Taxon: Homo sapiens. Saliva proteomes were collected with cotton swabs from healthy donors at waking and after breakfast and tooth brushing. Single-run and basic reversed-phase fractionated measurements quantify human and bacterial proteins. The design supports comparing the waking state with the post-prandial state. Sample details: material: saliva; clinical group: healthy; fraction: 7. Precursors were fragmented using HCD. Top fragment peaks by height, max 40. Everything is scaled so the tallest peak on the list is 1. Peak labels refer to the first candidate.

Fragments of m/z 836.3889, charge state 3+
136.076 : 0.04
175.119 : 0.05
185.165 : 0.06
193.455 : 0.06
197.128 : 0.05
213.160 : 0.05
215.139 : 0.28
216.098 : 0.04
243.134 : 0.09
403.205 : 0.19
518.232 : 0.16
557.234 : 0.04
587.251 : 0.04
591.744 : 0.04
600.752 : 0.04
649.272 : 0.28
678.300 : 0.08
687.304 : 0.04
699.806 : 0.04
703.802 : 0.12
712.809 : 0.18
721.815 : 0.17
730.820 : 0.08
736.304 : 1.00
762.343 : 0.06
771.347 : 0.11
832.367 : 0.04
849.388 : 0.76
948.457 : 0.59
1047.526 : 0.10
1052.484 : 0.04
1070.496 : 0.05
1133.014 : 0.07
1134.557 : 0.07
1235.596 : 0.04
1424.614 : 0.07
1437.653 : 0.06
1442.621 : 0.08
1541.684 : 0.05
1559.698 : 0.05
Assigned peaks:
| m/z | ion |
|---|---|
| 175.119 | y1 +R |
| 403.205 | y3 +NN |
| 518.232 | y4 +D |
| 649.272 | y5 +M |
| 736.304 | y6 +S |
| 849.388 | y7 +L |
| 948.457 | y8 +V |
| 1047.526 | y9 +V |
| 1134.557 | y10 +S |
| 1235.596 | y11 +T |
| 1437.653 | y13 +SD |
| 1133.014 | y20++ |
| 243.134 | b2 +EL |
| 1070.496 | b9 |
| 687.304 | b12++ +SDT |
| 730.820 | b13++ +S |
| 1559.698 | b14 +V |
| 832.367 | y7-NH3 |
| 587.251 | b5-H2O |
| 1052.484 | b9-H2O |
| 678.300 | b12-H2O++ |
| 1442.621 | b13-H2O |
| 721.815 | b13-H2O++ |
| 1541.684 | b14-H2O |
| 771.347 | b14-H2O++ |
| 215.139 | a2 |
| 185.165 | int VL-CO |
| 213.160 | int VL |
| 216.098 | int SQ |
Proposed peptides:
* ELSQM[Oxidation]QTHVSDTSVVLSMDNNR, probability 99%
Formula: C100H167N31O40S2 | Monoisotopic mass: 2506.1428 Da | Intensity explained: 86% | Order not shown by the fragments: E1-L2, S3-V9, S10-D11